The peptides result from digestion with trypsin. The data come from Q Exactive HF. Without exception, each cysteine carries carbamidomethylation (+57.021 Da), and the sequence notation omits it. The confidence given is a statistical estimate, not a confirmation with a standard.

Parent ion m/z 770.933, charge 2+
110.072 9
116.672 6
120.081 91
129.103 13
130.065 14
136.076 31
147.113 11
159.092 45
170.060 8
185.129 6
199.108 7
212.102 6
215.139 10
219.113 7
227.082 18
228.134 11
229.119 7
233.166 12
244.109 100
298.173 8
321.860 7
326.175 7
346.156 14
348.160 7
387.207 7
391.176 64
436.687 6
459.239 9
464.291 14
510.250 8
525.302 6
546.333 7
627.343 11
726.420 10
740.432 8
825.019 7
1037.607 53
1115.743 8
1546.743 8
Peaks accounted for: 147.11 [y1 +K], 464.29 [y4 +LGF], 627.34 [y5 +Y], 740.43 [y6 +L], 1037.61 [y9 +PTV], 244.11 [b2 +WG], 391.18 [b3 +F], 129.10 [y1-18], 199.11 [internal PT], 120.08 [imm(F)], 136.08 [imm(Y)], 159.09 [imm(W)]
Best match: WGFIPTVLYLGFK - 0.99
Elemental formula: C80H113N15O16
Matched intensity: 66%
Neutral mass: 1539.851 Da
Order not fixed by the main ion series: W1-G2, P5-V7, L10-F12